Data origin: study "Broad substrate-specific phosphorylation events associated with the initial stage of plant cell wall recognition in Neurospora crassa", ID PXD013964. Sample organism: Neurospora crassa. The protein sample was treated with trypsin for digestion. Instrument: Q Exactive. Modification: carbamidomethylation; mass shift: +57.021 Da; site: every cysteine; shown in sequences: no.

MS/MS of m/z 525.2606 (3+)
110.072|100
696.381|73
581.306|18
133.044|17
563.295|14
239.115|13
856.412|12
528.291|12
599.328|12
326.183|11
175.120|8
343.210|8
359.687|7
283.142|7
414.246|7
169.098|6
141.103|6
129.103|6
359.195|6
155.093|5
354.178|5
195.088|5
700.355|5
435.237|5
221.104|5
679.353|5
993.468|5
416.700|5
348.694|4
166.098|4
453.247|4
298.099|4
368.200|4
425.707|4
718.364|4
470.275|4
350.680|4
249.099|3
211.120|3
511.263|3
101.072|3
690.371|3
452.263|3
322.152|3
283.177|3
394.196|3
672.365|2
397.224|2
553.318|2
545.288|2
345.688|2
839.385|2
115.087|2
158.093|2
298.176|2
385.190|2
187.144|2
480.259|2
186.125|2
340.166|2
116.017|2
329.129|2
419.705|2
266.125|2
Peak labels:
| m/z | ion |
|---|---|
| 175.120 | y1 +R |
| 343.210 | y3 +PA |
| 414.246 | y4 +A |
| 528.291 | y5 +N |
| 599.328 | y6 +A |
| 696.381 | y7 +P |
| 348.694 | y7²⁺ |
| 856.412 | y8 +C |
| 993.468 | y9 +H |
| 239.115 | b2 +HT |
| 340.166 | b3 +T |
| 453.247 | b4 +I |
| 581.306 | b5 +Q |
| 718.364 | b6 +H |
| 359.687 | b6²⁺ |
| 158.093 | y1-NH3 |
| 326.183 | y3-NH3 |
| 397.224 | y4-NH3 |
| 511.263 | y5-NH3 |
| 679.353 | y7-NH3 |
| 839.385 | y8-NH3 |
| 221.104 | b2-H2O |
| 322.152 | b3-H2O |
| 435.237 | b4-H2O |
| 563.295 | b5-H2O |
| 700.355 | b6-H2O |
| 350.680 | b6-H2O²⁺ |
| 211.120 | a2 |
| 690.371 | a6 |
| 141.103 | internal PA-CO |
| 169.098 | internal PA |
| 266.125 | internal QH |
| 283.142 | internal PAN |
| 298.099 | internal HC |
| 329.129 | internal CPA |
| 354.178 | internal PANA |
| 480.259 | internal TIQH |
| 101.072 | imm(Q) |
| 110.072 | imm(H) |
| 133.044 | imm(C(cam)) |
Best hit: HTTIQHCPANAPAR (0.99)
Modifications: only the fixed ones
Formula: C65H104N24O20S
Theoretical neutral mass: 1572.7579 Da
Mass error: +1.3 ppm
Matched intensity: 84%
Backbone bonds with an ion: 11 of 13
Species: Neurospora crassa
Stretches of unproven order: H1-T2, P12-A13